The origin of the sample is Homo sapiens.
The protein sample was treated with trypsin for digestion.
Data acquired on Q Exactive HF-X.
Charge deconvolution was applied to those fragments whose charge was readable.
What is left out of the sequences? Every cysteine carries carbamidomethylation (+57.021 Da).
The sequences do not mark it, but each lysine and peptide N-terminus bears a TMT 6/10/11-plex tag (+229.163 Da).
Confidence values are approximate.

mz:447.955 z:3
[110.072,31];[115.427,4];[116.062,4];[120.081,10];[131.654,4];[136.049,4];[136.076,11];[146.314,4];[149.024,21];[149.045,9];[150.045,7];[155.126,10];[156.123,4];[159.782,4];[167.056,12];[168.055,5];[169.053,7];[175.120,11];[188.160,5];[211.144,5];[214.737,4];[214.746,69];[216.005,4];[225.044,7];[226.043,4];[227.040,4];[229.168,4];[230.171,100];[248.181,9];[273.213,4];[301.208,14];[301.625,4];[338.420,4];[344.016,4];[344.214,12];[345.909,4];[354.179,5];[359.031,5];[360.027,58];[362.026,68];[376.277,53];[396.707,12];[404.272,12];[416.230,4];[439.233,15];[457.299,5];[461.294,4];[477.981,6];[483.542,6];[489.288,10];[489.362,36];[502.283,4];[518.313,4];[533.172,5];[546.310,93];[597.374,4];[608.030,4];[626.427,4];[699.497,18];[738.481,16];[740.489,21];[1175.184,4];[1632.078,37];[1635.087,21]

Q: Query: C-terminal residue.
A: Lysine, symbol K.

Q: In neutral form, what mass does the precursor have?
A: It is 1340.843 Da, since (m/z − 1.00728) × 3 gives that value.

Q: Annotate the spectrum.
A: 376.277 -> y1 +K; 489.362 -> y2 +I; 699.497 -> y4 +PL; 301.208 -> b1 +A; 489.288 -> b3 +ST; 546.310 -> b4 +G; 273.213 -> a1; 461.294 -> a3; 518.313 -> a4; 230.171 -> tag ion

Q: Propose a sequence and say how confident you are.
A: ASTGPPLIK
Estimated probability: 99%

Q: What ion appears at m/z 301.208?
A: The ion b1 accounts for m/z 301.208: the first residue (A), charge 1+.